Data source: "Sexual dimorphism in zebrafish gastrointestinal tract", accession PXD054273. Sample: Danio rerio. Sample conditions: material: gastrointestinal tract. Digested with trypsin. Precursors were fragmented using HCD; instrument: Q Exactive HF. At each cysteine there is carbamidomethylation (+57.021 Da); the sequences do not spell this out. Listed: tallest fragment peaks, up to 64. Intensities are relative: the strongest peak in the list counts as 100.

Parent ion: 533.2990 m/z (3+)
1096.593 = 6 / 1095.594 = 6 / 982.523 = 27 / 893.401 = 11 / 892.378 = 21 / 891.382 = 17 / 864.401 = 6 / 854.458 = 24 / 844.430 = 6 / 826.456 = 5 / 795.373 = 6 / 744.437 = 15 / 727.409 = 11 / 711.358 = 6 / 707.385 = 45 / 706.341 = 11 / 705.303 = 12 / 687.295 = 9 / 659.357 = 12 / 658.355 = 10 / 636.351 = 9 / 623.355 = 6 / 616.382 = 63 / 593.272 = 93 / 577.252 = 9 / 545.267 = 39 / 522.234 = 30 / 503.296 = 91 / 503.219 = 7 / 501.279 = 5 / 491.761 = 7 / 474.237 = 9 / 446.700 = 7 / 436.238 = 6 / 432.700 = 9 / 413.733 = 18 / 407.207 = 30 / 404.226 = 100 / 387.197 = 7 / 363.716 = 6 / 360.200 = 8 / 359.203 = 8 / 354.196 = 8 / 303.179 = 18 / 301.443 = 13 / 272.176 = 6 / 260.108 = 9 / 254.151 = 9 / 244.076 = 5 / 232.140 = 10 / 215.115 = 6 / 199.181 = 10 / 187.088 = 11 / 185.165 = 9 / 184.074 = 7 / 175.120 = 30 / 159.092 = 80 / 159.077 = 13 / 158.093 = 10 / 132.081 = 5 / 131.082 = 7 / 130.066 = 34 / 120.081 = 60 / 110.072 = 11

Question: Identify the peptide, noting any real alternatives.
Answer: ASLIHNAFQLVTAGR
Assignment confidence: 0.99

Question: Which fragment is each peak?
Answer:
y1	175.120
y2	232.140
y3	303.179
y4	404.226
y5	503.296
y6	616.382
y7	744.437
b2	159.077
b6	636.351
b7	707.385
b7(2+)	354.196
b8	854.458
b9	982.523
b9(2+)	491.761
b10	1095.594
y1-NH3	158.093
y2-NH3	215.115
y4-NH3	387.197
y7-NH3	727.409
y7-H2O(2+)	363.716
b3-H2O	254.151
a2	131.082
a8	826.456
imm. H	110.072
imm. F	120.081
b10 iso1	1096.593

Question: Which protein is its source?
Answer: Aminopeptidase (erap2, B1H1J0), residues 634 to 648.

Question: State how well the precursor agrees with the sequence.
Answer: Theoretical m/z = 533.2985, thus error = +1.0 ppm.

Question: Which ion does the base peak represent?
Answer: The peak at m/z 404.226 is the ion y4, which here means the last 4 residues (TAGR), charge 1+.